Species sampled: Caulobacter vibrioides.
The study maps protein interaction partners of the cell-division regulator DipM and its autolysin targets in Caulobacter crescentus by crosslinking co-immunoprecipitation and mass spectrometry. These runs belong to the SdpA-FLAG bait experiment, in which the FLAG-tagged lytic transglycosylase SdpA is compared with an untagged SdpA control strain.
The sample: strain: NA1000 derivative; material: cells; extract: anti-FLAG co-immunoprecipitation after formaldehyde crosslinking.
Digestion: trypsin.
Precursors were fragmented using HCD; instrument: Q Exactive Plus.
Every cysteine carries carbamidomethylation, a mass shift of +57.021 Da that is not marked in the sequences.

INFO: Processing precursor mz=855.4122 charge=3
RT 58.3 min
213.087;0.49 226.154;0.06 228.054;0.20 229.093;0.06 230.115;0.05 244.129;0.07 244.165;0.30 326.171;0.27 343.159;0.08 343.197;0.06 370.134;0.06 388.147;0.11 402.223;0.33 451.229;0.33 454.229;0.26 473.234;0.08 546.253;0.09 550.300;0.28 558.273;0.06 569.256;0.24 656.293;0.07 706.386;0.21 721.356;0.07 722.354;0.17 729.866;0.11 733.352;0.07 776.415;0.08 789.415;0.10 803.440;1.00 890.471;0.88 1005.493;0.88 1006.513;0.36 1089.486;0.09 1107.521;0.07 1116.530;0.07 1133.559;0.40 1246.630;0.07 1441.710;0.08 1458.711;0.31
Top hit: SANDLYNNLTPDLQDSPGVVFER, highly likely, 90%
PTMs: none
Elemental formula: C111H170N30O40
Precursor error: -1.7 ppm
Intensity explained: 79%
Backbone bonds with an ion: 10 of 22
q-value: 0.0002
From protein: Soluble lytic murein transglycosylase SdpA (sdpA, A0A0H3C7P1)
Residues: 249-271
Organism: Caulobacter vibrioides
Cleavage: one end was not made by the enzyme
Order not fixed by the main ion series: S1-D4, L5-T10, P11-D12, G18-V19, F21-R23
Annotation: 451.229 -> y3 +FER; 550.300 -> y4 +V; 706.386 -> y6 +GV; 803.440 -> y7 +P; 402.223 -> y7++; 890.471 -> y8 +S; 1005.493 -> y9 +D; 1133.559 -> y10 +Q; 1246.630 -> y11 +L; 1458.711 -> y13 +PD; 729.866 -> y13++; 388.147 -> b4; 1116.530 -> y10-NH3; 558.273 -> y10-H2O++; 1441.710 -> y13-NH3; 721.356 -> y13-NH3++; 370.134 -> b4-H2O; 1089.486 -> b10-NH3; 213.087 -> int. PD; 229.093 -> int. NN; 326.171 -> int. PDL; 343.159 -> int. NDL; 454.229 -> int. PDLQ; 569.256 -> int. PDLQD